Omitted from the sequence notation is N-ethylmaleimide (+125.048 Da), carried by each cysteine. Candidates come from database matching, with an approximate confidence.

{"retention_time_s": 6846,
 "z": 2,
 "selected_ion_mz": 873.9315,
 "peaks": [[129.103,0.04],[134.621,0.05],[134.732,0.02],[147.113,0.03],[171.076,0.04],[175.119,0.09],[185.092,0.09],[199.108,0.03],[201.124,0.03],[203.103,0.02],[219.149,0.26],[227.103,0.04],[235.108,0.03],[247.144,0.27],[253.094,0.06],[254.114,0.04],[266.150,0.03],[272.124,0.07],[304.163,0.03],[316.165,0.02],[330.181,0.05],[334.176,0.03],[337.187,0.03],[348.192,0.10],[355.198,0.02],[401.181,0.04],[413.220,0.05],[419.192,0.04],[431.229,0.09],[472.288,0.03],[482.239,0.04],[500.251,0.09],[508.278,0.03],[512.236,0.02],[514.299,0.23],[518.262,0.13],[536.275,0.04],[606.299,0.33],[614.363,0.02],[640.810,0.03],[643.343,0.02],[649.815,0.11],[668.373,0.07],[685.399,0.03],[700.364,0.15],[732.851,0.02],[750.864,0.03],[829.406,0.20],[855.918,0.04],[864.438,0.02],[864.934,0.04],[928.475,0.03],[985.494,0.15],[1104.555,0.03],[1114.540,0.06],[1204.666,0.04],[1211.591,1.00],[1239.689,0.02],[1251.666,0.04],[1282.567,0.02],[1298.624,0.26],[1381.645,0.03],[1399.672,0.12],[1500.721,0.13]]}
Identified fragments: 175.119 y1; 185.092 int(SP); 199.108 int(PE-CO); 201.124 int(VT); 203.103 int(TT); 219.149 a2; 227.103 int(PE); 247.144 b2; 304.163 y2; 330.181 b3-H2O; 348.192 b3; 431.229 b4-H2O; 508.278 a5; 512.236 int(PEGVE); 514.299 y4; 518.262 b5-H2O; 536.275 b5; 606.299 y11^2; 640.810 y12-H2O^2; 643.343 y5; 649.815 y12^2; 700.364 y6; 750.864 y14^2; 829.406 y7; 864.934 prec-H2O^2; 928.475 y8; 985.494 y9; 1114.540 y10; 1211.591 y11; 1298.624 y12; 1399.672 y13; 1500.721 y14
Candidates, best first: {"FVTTSPEGVEGEPLER": "99%"}
Formula: C76H119N19O28; Precursor mass error: +0.7 ppm; Matched intensity: 78%; From protein: Transmembrane protein 131 homolog (Tmem131, Q9V7H4); Residues whose order the peaks leave open: F1-V2, P13-L14

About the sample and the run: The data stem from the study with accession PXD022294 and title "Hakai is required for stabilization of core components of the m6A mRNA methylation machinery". Derived from Drosophila melanogaster. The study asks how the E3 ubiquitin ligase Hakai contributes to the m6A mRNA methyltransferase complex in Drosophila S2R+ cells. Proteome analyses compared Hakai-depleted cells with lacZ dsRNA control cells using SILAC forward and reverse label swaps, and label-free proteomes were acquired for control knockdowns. Experimental condition: strain: S2R+; material: cells; genotype: control knockdown (lacZ dsRNA). Digestion of the proteins employed trypsin. MS instrument: Q Exactive Plus | fragmentation: HCD.